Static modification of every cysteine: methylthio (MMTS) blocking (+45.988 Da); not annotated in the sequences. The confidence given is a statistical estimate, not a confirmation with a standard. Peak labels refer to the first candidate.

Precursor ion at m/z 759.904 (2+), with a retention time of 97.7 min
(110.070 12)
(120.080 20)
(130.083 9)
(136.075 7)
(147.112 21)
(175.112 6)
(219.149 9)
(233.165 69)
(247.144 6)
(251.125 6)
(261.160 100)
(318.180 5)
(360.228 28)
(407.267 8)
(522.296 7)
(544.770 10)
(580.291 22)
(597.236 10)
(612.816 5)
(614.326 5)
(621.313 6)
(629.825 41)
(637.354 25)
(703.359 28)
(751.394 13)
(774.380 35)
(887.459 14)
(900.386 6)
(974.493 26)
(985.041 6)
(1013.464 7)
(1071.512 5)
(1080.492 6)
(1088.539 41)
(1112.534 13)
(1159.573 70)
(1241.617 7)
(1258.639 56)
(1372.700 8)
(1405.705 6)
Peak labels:
147.112 → y1 +K
407.267 → y3 +FL
522.296 → y4 +D
774.380 → y6 +HD
887.459 → y7 +I
974.493 → y8 +S
1088.539 → y9 +N
544.770 → y9++
1159.573 → y10 +A
580.291 → y10++
1258.639 → y11 +V
629.825 → y11++
1405.705 → y12 +F
703.359 → y12++
261.160 → b2 +IF
360.228 → b3 +V
1112.534 → b10
1372.700 → b12 +FL
1071.512 → y9-NH3
614.326 → b6-H2O
233.165 → a2
751.394 → prec-NH3++
219.149 → FV-CO internal
247.144 → FV internal
318.180 → FVA internal
110.070 → immonium H
120.080 → immonium F
Proposed sequence: IFVANSIHDDFLK, probability 99%
Formula: C71H107N17O20
Calculated monoisotopic mass: 1517.7878 Da
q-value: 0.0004
Protein: 10-formyltetrahydrofolate dehydrogenase (HPBE_LOCUS10550, A0A3P7YDJ0)
Residues: 693-705
Organism: Heligmosomoides polygyrus

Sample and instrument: The sample was obtained from Heligmosomoides polygyrus bakeri. Proteins were subjected to digestion with trypsin. Acquisition was done on LTQ Orbitrap Elite.